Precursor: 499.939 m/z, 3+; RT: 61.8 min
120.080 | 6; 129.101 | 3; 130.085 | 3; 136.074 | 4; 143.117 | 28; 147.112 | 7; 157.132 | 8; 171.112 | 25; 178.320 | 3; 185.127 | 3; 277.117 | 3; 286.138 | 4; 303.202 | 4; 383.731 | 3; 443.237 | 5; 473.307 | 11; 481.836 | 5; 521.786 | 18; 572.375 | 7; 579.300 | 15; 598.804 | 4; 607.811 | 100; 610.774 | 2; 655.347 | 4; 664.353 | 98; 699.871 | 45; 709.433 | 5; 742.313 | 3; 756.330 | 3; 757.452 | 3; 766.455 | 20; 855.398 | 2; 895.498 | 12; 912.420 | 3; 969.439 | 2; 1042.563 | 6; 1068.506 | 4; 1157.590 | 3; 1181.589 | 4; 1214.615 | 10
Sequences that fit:
1. VAIGDFEGHVGLGVK (almost certain, 99%)
Modified residues: none
Matched intensity: 92%
Bonds covered: 12 of 14
Organism: Rhodotorula toruloides
Measured neutral mass: 1496.795 Da
Specificity: one end was not made by the enzyme
Order not shown by the fragments: G11-L12, G13-V14
Peak labels: 120.08 [imm(F)], 129.10 [y1-H2O], 130.09 [y1-NH3], 143.12 [a2], 147.11 [y1], 157.13 [internal-AI-CO], 171.11 [b2], 185.13 [internal-AI], 277.12 [internal-FE], 286.14 [internal-IGD], 303.20 [y3], 383.73 [y8++], 443.24 [y13+++], 473.31 [y5], 521.79 [y10++], 572.38 [y6], 579.30 [y11++], 598.80 [y12-H2O++], 607.81 [y12++], 655.35 [y13-H2O++], 664.35 [y13++], 699.87 [y14++], 709.43 [y7], 766.46 [y8], 895.50 [y9], 1042.56 [y10], 1157.59 [y11], 1214.62 [y12]

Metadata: The study covers Yarrowia lipolytica and Rhodotorula toruloides. Sample details: strain: IFO0880; material: cells; method: label-free data-dependent acquisition, Orbitrap Fusion Lumos. Enzyme used for proteolysis: trypsin. The peptide ions were fragmented by HCD.